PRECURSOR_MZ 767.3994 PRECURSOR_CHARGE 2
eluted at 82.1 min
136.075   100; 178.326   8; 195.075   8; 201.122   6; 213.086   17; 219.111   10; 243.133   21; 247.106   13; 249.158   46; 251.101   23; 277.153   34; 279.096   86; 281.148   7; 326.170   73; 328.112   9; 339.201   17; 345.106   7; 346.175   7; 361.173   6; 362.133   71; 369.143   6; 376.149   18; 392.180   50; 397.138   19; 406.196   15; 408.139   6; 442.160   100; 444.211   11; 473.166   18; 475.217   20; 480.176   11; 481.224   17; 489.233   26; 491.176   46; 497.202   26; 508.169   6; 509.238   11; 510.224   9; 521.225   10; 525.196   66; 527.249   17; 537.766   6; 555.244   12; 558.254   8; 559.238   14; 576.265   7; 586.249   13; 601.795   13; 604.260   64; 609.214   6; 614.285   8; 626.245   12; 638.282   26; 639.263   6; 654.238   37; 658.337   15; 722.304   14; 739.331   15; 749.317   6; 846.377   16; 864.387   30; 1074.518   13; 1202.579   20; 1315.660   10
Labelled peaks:
614.29: b5
864.39: b7
481.22: b8++
1074.52: b9
537.77: b9++
1202.58: b10
601.80: b10++
1315.66: b11
658.34: b11++
201.12: y2-H2O
846.38: b7-H2O
136.08: imm(Y)
Candidate: HSEFISYPIQLVT
Posterior probability: 70%
Other candidates: none of these, probability 30%
Precursor neutral mass: 1532.784 Da

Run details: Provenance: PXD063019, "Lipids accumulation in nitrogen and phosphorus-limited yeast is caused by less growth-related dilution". Species listed for the study: Yarrowia lipolytica and Rhodotorula toruloides. Proteolytic enzyme: trypsin. MS2 fragmentation method: HCD.